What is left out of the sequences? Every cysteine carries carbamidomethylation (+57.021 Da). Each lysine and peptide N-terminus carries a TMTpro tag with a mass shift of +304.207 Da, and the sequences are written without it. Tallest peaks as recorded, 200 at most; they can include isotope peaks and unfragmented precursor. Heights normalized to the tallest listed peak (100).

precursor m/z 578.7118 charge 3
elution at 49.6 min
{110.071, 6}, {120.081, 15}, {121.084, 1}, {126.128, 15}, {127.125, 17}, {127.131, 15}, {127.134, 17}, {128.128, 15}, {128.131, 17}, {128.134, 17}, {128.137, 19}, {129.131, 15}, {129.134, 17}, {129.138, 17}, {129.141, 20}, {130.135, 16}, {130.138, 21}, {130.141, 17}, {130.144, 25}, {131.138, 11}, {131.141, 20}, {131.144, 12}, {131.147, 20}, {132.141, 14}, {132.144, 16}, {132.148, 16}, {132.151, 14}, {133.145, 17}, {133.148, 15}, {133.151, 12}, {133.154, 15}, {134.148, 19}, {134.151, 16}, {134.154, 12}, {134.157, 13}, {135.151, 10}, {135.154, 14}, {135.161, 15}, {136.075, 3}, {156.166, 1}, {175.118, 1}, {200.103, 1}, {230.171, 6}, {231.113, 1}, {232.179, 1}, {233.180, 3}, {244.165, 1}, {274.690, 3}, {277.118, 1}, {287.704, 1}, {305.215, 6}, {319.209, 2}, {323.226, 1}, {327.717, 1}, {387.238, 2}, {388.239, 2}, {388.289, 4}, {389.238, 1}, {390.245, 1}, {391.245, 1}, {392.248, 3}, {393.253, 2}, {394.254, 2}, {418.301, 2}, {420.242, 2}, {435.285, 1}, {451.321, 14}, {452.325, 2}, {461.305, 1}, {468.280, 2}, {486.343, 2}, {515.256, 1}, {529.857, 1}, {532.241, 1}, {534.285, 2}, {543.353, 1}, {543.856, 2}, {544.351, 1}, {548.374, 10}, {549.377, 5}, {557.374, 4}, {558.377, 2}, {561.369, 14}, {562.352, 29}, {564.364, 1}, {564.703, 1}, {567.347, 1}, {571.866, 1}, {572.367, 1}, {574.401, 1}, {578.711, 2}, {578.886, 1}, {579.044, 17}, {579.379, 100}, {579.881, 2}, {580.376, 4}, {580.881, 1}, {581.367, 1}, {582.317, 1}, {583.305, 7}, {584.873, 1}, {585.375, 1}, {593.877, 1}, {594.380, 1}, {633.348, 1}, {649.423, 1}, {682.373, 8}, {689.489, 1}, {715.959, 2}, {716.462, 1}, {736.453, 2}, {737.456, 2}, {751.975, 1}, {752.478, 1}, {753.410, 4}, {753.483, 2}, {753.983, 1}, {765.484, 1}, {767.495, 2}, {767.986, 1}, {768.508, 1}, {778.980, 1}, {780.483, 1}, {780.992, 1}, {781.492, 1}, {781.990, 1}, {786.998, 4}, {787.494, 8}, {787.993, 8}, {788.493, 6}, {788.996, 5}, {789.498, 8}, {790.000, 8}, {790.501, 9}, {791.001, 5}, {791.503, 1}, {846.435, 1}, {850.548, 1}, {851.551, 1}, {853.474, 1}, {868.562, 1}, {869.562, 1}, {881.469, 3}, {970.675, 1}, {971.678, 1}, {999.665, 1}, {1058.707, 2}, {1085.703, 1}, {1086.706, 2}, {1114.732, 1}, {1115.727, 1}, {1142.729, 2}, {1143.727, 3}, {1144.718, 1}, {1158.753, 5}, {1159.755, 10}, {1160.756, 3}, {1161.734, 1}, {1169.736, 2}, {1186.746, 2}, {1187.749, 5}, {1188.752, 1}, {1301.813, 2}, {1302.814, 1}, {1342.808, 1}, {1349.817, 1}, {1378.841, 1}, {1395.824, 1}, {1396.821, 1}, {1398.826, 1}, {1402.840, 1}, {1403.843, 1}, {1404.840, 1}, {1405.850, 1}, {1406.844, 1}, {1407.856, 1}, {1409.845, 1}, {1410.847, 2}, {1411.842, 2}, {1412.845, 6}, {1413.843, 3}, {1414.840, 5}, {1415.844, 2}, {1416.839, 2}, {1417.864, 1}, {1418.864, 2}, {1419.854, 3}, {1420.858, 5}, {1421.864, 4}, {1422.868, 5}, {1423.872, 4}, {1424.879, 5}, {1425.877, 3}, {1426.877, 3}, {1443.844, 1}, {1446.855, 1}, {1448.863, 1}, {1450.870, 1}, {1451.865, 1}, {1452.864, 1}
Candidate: LRPLTLSTPK, probability 0.60
Observed mass: 1733.114 Da
Ions assigned:
| m/z | ion |
|---|---|
| 130.144 | reporter |
| 130.138 | reporter |
| 129.141 | reporter |
| 131.141 | reporter |
| 131.147 | reporter |
| 128.137 | reporter |
| 134.148 | reporter |
| 129.134 | reporter |
| 128.134 | reporter |
| 128.131 | reporter |
| 133.145 | reporter |
| 130.141 | reporter |
| 127.134 | reporter |
| 127.125 | reporter |
| 129.138 | reporter |
| 130.135 | reporter |
| 132.148 | reporter |
| 132.144 | reporter |
| 134.151 | reporter |
| 133.148 | reporter |
| 127.131 | reporter |
| 135.161 | reporter |
| 129.131 | reporter |
| 128.128 | reporter |
| 133.154 | reporter |
| 126.128 | reporter |
| 132.151 | reporter |
| 135.154 | reporter |
| 132.141 | reporter |
| 451.321 | y1 |
| 134.157 | reporter |
| 131.144 | reporter |
| 133.151 | reporter |
| 134.154 | reporter |
| 131.138 | reporter |
| 135.151 | reporter |
| 548.374 | y2 |
| 305.215 | cleaved tag |
| 1158.753 | a8 |
| 549.377 | y2 13C |
| 557.374 | b2-NH3 |
| 274.690 | y2^2 |
| 1186.746 | b8 |
| 452.325 | y1 13C |
| 578.711 | precursor^3 |
| 418.301 | b1 |
| 558.377 | b2-NH3 13C |
| 736.453 | y4 |
| 737.456 | y4 13C |
| 585.375 | b8-H2O^2 13C |
| 594.380 | b8^2 13C |
| 593.877 | b8^2 |
| 327.717 | b3-NH3^2 |
| 543.353 | b7^2 |
| 574.401 | b2 |
| 868.562 | b5-NH3 |
| 649.423 | y3 |
| 287.704 | b2^2 |
| 584.873 | b8-H2O^2 |
| 1085.703 | b7 |

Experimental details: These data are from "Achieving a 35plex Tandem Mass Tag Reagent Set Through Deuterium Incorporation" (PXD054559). Derived from Homo sapiens. Experimental condition: material: cells. The digestion used trypsin. These are HCD spectra.